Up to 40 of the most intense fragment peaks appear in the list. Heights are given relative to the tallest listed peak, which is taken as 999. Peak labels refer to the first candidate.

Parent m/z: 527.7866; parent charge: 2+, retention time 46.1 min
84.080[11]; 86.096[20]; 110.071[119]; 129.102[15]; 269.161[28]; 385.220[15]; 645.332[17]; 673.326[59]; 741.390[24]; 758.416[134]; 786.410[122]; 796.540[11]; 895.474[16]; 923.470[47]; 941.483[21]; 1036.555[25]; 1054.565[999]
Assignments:
86.096	imm. L/I
110.071	imm. H
269.161	y2
385.220	b3
645.332	a7
673.326	b7
758.416	a8
786.410	b8
895.474	a9
923.470	b9
1054.565	parent
Top hit: RLDSSGGLHL [90%]
Calculated monoisotopic mass: 1053.5567 Da
Mass error: +1.8 ppm
Cleavages seen: 4 of 9
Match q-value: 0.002
Species: Homo sapiens
Measured neutral mass: 1053.559 Da
Residues the ladder does not order: R1-D3, S4-G7

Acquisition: Source organism: Homo sapiens. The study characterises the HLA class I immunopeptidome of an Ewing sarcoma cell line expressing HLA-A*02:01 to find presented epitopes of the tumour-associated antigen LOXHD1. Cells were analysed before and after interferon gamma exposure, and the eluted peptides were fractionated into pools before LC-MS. Conditions of this sample: run type: fraction series; strain: SK-N-MC expressing HLA-A*02:01; material: cells; health: Ewing sarcoma; treatment: untreated; extract: HLA class I peptides (bb7.2 immunoprecipitation); fraction: 10. Protease treatment was omitted before the peptides were measured. The instrument was Orbitrap Fusion.